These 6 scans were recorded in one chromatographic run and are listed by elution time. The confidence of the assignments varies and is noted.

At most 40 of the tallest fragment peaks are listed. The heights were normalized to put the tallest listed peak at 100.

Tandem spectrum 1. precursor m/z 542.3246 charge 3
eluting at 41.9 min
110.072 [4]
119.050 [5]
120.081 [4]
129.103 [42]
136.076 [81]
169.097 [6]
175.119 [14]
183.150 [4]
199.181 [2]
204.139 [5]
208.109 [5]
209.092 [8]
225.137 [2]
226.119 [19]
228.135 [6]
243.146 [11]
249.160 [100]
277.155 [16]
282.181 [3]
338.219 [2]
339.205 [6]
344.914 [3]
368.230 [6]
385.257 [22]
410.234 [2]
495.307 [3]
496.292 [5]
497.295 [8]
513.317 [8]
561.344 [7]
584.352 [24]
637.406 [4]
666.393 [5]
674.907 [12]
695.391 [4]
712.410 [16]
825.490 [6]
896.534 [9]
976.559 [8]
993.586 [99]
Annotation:
136.076: imm(Y)
169.097: internal-PA
175.119: y1
226.119: internal-QP
228.135: internal-LN
243.146: internal-NK
249.160: a2
277.155: b2
282.181: internal-PAL
339.205: internal-QPL
368.230: y3-NH3
385.257: y3
495.307: y4-H2O
496.292: y4-NH3
497.295: y9(2+)
513.317: y4
561.344: y10(2+)
584.352: y5
666.393: y12-NH3(2+)
674.907: y12(2+)
695.391: y6-NH3
712.410: y6
825.490: y7
896.534: y8
976.559: y9-NH3
993.586: y9
Sequence: YILNKPALQAQPLR
P(correct): 99%
Explained intensity: 84%; Source protein: Histone-lysine N-methyltransferase EHMT1 (EHMT1, Q9H9B1)

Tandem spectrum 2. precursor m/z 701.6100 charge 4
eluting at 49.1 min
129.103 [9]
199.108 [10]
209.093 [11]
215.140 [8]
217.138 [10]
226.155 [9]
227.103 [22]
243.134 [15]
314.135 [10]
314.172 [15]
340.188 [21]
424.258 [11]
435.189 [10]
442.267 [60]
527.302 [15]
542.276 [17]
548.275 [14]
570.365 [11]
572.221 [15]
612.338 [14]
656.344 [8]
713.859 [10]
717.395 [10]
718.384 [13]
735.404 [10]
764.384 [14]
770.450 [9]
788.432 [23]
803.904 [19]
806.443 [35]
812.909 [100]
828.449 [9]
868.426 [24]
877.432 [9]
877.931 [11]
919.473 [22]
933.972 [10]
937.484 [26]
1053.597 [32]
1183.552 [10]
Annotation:
129.103: y1-H2O
199.108: internal-PT
209.093: b2-NH3
215.140: internal-EL-CO
226.155: internal-PK
227.103: internal-PE
243.134: internal-EL
314.135: internal-PTD
340.188: internal-PEL
424.258: y4-H2O
435.189: b4-NH3
442.267: y4
527.302: y9(2+)
542.276: y14(3+)
548.275: b5-NH3
570.365: y5
572.221: internal-PTDEE
612.338: internal-PKEEK
656.344: y11(2+)
713.859: y12(2+)
717.395: b7-H2O
718.384: b7-NH3
735.404: b7
764.384: y13(2+)
788.432: b8-H2O
803.904: y14-H2O(2+)
806.443: b8
812.909: y14(2+)
828.449: y7
868.426: y15-H2O(2+)
877.432: y15(2+)
877.931: y15(2+) isotope
919.473: b9-H2O
933.972: y16(2+)
937.484: b9
1053.597: y9
Sequence: QPPELIGAMLEPTDEEPKEEKPPTK
P(correct): 99%
Explained intensity: 94%; Source protein: X antigen family member 2 (XAGE2, Q96GT9)

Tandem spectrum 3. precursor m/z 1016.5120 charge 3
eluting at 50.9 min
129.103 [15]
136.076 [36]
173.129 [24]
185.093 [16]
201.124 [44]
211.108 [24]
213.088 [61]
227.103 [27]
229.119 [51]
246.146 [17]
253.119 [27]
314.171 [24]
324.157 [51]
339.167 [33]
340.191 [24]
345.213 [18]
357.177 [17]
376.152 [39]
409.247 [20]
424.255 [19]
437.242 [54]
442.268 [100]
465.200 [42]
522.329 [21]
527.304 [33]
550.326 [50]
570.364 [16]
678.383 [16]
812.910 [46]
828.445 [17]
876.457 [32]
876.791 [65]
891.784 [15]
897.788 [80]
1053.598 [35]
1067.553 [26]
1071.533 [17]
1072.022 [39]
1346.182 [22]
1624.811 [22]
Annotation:
314.171: y3
424.255: y4-H2O
442.268: y4
828.445: y7
1346.182: y24(2+)
Sequence: RSLQPPELIGAM(ox)LEPTDEEPKEEKPPT
P(correct): 60%
Lower-ranked matches: anything else - 40%

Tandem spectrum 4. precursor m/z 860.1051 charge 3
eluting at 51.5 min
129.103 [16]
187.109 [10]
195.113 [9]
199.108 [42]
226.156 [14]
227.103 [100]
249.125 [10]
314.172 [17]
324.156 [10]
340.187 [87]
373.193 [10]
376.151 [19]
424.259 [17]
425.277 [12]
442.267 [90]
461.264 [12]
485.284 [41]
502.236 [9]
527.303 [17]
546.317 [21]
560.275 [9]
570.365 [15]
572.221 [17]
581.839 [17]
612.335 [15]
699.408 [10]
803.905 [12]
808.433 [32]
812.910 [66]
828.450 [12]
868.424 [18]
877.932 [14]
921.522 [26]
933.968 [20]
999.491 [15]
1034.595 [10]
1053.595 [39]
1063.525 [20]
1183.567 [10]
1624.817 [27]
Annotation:
129.103: y1-H2O
195.113: internal-PP
199.108: a2
226.156: internal-PK
227.103: b2
340.187: b3
373.193: internal-IGAM
424.259: y4-H2O
442.267: y4
527.303: y9(2+)
570.365: y5
572.221: internal-PTDEE
612.335: internal-PKEEK
699.408: y6
803.905: y14-H2O(2+)
812.910: y14(2+)
828.450: y7
868.424: y15-H2O(2+)
933.968: y16(2+)
999.491: y17(2+)
1053.595: y9
1063.525: y19(2+)
1624.817: y14
Sequence: PELIGAMLEPTDEEPKEEKPPTK
P(correct): 99%
Explained intensity: 71%; Source protein: X antigen family member 2 (XAGE2, Q96GT9)

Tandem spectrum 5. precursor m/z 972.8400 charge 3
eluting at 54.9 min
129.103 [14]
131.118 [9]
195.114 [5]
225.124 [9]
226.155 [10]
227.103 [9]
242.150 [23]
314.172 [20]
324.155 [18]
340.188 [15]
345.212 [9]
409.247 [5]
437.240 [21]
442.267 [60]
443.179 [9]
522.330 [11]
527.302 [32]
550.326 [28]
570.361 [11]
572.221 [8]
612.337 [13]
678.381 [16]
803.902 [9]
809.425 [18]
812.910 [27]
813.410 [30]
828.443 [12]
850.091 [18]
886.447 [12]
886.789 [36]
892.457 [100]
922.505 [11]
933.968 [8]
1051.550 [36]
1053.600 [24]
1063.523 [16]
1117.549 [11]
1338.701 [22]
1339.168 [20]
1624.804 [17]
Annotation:
129.103: y1-H2O
225.124: b2-NH3
242.150: b2
324.155: internal-PPE
340.188: internal-PEL
345.212: y3
437.240: internal-PPEL
442.267: y4
443.179: internal-EPTD
527.302: y9(2+)
550.326: internal-PPELI
570.361: y5
572.221: internal-PTDEE
612.337: internal-PKEEK
678.381: b6
803.902: y14-H2O(2+)
812.910: y14(2+)
813.410: y14(2+) isotope
828.443: y7
892.457: y24(3+)
933.968: y16(2+)
1053.600: y9
1063.523: y19(2+)
1624.804: y14
Sequence: LQPPELIGAMLEPTDEEPKEEKPPTK
P(correct): 90%
Explained intensity: 68%; Source protein: X antigen family member 2 (XAGE2, Q96GT9)

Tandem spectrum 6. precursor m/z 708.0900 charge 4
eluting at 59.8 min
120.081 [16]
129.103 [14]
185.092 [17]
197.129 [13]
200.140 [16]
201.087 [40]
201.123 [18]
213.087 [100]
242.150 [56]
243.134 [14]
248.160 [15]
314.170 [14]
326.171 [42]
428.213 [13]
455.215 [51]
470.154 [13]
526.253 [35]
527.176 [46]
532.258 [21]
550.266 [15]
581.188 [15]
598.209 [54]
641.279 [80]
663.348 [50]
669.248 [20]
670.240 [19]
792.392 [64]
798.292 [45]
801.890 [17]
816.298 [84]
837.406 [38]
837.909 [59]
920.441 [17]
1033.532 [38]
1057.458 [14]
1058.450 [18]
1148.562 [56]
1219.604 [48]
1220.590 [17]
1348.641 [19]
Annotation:
248.160: y2
314.170: internal-AEI
428.213: internal-ADLQ
470.154: b4-H2O
527.176: b5-H2O
532.258: y5-H2O
598.209: b6-H2O
663.348: y6
669.248: b7-H2O
670.240: b7-NH3
792.392: y7
798.292: b8-H2O
816.298: b8
837.406: y15(2+)
837.909: y15(2+) isotope
920.441: y8
1033.532: y9
1057.458: b10
1148.562: y10
1219.604: y11
1348.641: y12
Sequence: EDDQGAAEIQVPN(deam)LEADLQELSQSKT
P(correct): 85%
Lower-ranked matches: anything else - 15%
Explained intensity: 56%; Source protein: X antigen family member 5 (XAGE5, Q8WWM1)

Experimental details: Organism of origin: Homo sapiens. Fragmentation technique: HCD.